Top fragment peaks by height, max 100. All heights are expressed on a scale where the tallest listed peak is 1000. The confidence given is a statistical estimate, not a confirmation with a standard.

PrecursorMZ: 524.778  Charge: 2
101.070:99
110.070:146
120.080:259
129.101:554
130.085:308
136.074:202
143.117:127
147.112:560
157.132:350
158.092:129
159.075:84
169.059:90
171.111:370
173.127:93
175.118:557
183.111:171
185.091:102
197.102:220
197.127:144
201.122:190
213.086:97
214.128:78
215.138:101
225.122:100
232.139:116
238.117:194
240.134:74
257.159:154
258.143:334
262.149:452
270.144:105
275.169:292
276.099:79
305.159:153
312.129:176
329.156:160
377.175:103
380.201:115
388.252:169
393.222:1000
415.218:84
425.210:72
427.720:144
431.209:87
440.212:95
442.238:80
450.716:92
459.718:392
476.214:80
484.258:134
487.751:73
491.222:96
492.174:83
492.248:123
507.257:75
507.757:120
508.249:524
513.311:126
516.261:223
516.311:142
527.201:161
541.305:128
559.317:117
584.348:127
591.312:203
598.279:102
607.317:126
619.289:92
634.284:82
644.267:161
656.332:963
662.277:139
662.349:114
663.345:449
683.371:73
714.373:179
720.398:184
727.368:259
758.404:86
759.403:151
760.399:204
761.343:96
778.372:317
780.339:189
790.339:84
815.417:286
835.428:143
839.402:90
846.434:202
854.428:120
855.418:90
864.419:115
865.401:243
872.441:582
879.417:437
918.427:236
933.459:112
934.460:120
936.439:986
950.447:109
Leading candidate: GRDLVN[Deamidated]AFR
P(correct): 99%
Other contenders: none
PTMs: deamidation on N6; Share of listed intensity explained: 30%; Backbone bonds with an ion: 7 of 8; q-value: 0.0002; Source protein: GldK (gldK, A5FIS8); Protein positions: 302-310; Species: Flavobacterium johnsoniae; Residues the ladder does not order: G1-R2
Annotated peaks: y3 393.222; b6 656.332; y1 175.118; y4 508.249; b5-H2O 2+ 262.149; b7 727.368; imm. F 120.080; parent-NH3 2+ 516.261; b2-NH3 197.102; y6 720.398; b3-NH3 312.129; b3 329.156; y2-NH3 305.159; y7 835.428; y1-NH3 158.092; b5 541.305; y5 607.317; a5 513.311; y4-NH3 491.222; b4 442.238; b2 214.128; y8-NH3 2+ 487.751; b4-NH3 425.210

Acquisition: The analysed material came from Flavobacterium johnsoniae UW101. The sample: strain: UW101; material: soluble fraction; extract: SDS-PAGE gel bands, trypsin digest. For digestion, trypsin was used. Acquisition instrument: Orbitrap Fusion Lumos.